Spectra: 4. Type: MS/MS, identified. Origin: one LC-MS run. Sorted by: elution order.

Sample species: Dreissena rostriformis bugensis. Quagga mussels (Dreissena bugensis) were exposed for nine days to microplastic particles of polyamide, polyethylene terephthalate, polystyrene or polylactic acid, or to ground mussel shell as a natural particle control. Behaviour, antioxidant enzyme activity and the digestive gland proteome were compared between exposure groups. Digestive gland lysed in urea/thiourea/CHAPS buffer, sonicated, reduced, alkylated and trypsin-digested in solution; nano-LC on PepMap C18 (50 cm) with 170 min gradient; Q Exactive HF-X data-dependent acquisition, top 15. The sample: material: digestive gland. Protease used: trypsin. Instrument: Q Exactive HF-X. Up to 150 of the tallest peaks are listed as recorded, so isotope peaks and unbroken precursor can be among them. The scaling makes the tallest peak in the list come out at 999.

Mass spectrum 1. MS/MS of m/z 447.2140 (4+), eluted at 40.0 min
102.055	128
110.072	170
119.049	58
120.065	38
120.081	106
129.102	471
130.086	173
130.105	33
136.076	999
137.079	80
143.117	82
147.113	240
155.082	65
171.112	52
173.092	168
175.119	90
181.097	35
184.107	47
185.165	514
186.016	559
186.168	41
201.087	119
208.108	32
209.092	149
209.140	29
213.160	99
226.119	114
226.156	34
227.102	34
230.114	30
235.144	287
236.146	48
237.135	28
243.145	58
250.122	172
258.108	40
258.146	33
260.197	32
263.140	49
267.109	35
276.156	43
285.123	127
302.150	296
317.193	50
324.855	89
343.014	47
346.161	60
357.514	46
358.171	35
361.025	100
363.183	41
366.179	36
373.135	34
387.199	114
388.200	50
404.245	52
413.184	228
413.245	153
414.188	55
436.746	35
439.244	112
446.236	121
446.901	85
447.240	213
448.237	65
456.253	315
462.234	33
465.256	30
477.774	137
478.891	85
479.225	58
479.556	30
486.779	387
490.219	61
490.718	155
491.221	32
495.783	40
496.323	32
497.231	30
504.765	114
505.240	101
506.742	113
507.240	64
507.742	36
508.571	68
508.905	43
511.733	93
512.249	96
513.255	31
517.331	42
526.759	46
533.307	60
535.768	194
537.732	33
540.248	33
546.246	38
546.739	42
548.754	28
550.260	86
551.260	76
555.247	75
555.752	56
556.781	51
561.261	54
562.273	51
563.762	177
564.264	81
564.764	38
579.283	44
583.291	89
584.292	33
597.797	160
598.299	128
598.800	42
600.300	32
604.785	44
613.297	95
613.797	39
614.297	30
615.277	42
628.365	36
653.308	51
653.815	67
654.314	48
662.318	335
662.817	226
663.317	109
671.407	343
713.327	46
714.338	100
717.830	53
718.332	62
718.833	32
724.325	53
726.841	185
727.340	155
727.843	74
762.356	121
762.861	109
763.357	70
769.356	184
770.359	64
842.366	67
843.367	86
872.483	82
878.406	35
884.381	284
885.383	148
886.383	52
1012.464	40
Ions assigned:
175.119 y1 +R
317.193 y3 +AA
561.261 y5 +DE
724.325 y6 +Y
504.765 y8++ +RK
562.273 y9++ +D
597.797 y10++ +A
662.318 y11++ +E
726.841 y12++ +E
762.356 y13++ +A
508.571 y13+++
263.140 b2 +YV
613.297 b10++
653.308 y11-H2O++
717.830 y12-H2O++
718.332 y12-NH3++
604.785 b10-NH3++
235.144 a2
102.055 immonium E
136.076 immonium Y
137.079 immonium Y isotope
236.146 a2 isotope
508.905 y13+++ isotope
598.299 y10++ isotope
598.800 y10++ 2nd isotope
613.797 b10++ isotope
614.297 b10++ 2nd isotope
653.815 y11-H2O++ isotope
654.314 y11-H2O++ 2nd isotope
662.817 y11++ isotope
663.317 y11++ 2nd isotope
718.833 y12-NH3++ isotope
727.340 y12++ isotope
727.843 y12++ 2nd isotope
762.861 y13++ isotope
763.357 y13++ 2nd isotope
Top hit: YVAEEADRKYDEAAR - 99%
Calculated mass: 1784.8329 Da
Cleavages seen: 10 of 14
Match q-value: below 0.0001
Protein match: Tropomyosin (DPMN_114642, A0A9D4QRY0)

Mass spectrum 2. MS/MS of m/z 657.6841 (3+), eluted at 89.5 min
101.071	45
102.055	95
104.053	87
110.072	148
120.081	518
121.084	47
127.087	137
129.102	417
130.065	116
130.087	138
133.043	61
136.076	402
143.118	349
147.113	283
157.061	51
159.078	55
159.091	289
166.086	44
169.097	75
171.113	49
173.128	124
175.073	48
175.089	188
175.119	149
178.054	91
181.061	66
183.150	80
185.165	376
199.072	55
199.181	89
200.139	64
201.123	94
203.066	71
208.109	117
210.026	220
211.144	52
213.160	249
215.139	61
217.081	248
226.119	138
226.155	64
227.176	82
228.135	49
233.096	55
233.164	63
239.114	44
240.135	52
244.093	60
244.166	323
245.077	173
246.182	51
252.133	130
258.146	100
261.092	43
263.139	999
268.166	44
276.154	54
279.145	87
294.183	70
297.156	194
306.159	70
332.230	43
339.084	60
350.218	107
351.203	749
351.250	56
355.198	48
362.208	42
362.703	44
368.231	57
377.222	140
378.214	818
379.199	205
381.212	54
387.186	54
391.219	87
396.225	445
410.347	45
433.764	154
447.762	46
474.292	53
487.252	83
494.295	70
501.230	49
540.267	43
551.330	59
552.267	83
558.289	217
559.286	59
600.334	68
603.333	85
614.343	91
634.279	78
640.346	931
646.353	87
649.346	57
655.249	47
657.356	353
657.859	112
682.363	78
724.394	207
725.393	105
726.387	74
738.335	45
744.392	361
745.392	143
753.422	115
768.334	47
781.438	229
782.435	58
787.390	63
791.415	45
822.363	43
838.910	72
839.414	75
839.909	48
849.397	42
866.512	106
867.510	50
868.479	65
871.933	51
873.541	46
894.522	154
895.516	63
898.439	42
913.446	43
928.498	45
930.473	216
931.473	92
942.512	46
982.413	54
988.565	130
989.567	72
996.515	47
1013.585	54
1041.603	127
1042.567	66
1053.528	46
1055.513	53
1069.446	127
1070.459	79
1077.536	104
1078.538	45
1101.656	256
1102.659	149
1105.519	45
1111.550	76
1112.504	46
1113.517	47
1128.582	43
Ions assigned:
147.113 y1 +K
244.166 y2 +P
487.252 y4 +NE
558.289 y5 +A
744.392 y7 +SV
930.473 y8 +W
1077.536 y9 +F
682.363 b6
781.438 b7 +V
391.219 b7++
894.522 b8 +I
447.762 b8++
1041.603 b9 +F
614.343 b10++ +W
129.102 y1-H2O
130.087 y1-NH3
226.155 y2-H2O
355.198 y3-H2O
726.387 y7-H2O
913.446 y8-NH3
226.119 b2-H2O
297.156 b5-H2O++
649.346 b11-NH3++
791.415 b14-NH3++
1013.585 a9
240.135 int(SVA-H2O)
258.146 int(SVA)
268.166 int(PAV)
102.055 immonium E
120.081 immonium F
159.091 immonium W
121.084 immonium F isotope
745.392 y7 isotope
782.435 b7 isotope
931.473 y8 isotope
1078.538 y9 isotope
Top hit: DKNRPAVIFWSVANEPK - 99%
Calculated mass: 1970.0374 Da
Cleavages seen: 9 of 16
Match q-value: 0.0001
Protein match: Beta-glucuronidase (DPMN_007002, A0A9D4MWH5)

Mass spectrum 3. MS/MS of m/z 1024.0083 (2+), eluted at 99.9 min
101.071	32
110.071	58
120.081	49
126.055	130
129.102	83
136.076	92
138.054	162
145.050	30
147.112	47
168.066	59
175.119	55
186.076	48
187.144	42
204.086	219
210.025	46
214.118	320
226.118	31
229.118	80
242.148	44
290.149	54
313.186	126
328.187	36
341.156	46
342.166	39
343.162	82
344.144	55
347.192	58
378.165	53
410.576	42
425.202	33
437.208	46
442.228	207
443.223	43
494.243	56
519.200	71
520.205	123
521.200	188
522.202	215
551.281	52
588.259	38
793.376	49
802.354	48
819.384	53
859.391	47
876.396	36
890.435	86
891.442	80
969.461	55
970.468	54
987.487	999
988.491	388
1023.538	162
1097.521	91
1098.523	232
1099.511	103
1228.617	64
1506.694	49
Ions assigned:
147.112 y1 +K
347.192 y3 +AE
551.281 y5 +GF
793.376 y7 +NQ
890.435 y8 +P
987.487 y9 +P
494.243 y9++
1228.617 y11 +IQ
214.118 b2 +VN
313.186 b3 +V
442.228 b4 +E
819.384 b7 +VDY
129.102 y1-H2O
1097.521 y10-H2O
1098.523 y10-NH3
425.202 b4-NH3
802.354 b7-NH3
226.118 int(QP)
229.118 int(VE)
242.148 int(IQ)
328.187 int(VEV)
343.162 int(NVE)
344.144 int(EVD)
378.165 int(VDY)
101.071 immonium Q
120.081 immonium F
136.076 immonium Y
891.442 y8 isotope
988.491 y9 isotope
Top hit: VNVEVDYIQPPNQGFAEK - 99%
Calculated mass: 2046.0058 Da
Cleavages seen: 10 of 17
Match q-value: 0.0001
Protein match: Staphylococcal nuclease domain-containing protein 1 (DPMN_051193, A0A9D4CJC2)

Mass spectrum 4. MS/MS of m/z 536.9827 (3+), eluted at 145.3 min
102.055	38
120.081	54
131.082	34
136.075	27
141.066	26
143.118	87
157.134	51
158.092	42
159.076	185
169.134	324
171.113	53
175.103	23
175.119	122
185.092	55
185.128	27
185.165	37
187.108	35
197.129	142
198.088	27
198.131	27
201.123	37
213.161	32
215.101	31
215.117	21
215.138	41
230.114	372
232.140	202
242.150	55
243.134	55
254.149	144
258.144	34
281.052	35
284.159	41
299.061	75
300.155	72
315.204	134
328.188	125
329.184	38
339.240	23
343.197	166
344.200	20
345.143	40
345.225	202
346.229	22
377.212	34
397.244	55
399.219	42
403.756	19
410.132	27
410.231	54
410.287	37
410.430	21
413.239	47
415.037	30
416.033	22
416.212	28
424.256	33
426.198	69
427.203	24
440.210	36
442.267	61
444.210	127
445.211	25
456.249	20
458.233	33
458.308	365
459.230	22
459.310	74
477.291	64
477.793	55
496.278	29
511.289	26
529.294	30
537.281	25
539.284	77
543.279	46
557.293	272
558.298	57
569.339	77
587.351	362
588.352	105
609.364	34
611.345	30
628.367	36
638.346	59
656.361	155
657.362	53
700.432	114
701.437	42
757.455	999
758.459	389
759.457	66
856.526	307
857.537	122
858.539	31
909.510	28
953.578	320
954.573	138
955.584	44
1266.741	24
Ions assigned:
175.119 y1 +R
232.140 y2 +G
345.225 y3 +L
458.308 y4 +L
587.351 y5 +E
700.432 y6 +L
757.455 y7 +G
856.526 y8 +V
953.578 y9 +P
477.291 y9++
1266.741 y12 +VDV
159.076 b2 +TG
230.114 b3 +A
343.197 b4 +I
442.267 b5 +V
557.293 b6 +D
656.361 b7 +V
909.510 b10 +PVG
158.092 y1-NH3
569.339 y5-H2O
141.066 b2-H2O
424.256 b5-H2O
539.284 b6-H2O
638.346 b7-H2O
131.082 a2
315.204 a4
529.294 a6
628.367 a7
143.118 int(GL-CO)
157.134 int(AI-CO)
169.134 int(VP-CO)
171.113 int(GL)
185.128 int(AI)
185.165 int(IV-CO)
187.108 int(VD-CO)
197.129 int(VP)
213.161 int(IV)
215.101 int(VD)
215.138 int(LE-CO)
242.150 int(GAI)
243.134 int(LE)
254.149 int(PVG)
300.155 int(GLE)
328.188 int(IVD)
413.239 int(GLEL)
496.278 int(PVGLE)
609.364 int(PVGLEL)
102.055 immonium E
198.131 int(VP) isotope
344.200 b4 isotope
346.229 y3 isotope
459.310 y4 isotope
477.793 y9++ isotope
558.298 b6 isotope
588.352 y5 isotope
657.362 b7 isotope
701.437 y6 isotope
758.459 y7 isotope
759.457 y7 2nd isotope
954.573 y9 isotope
955.584 y9 2nd isotope
Top hit: TGAIVDVPVGLELLGR - 99%
Calculated mass: 1607.9247 Da
Cleavages seen: 14 of 15
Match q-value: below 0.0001
Protein match: ATPase F1/V1/A1 complex alpha/beta subunit N-terminal domain-containing protein (DPMN_112924, A0A9D4KHA9)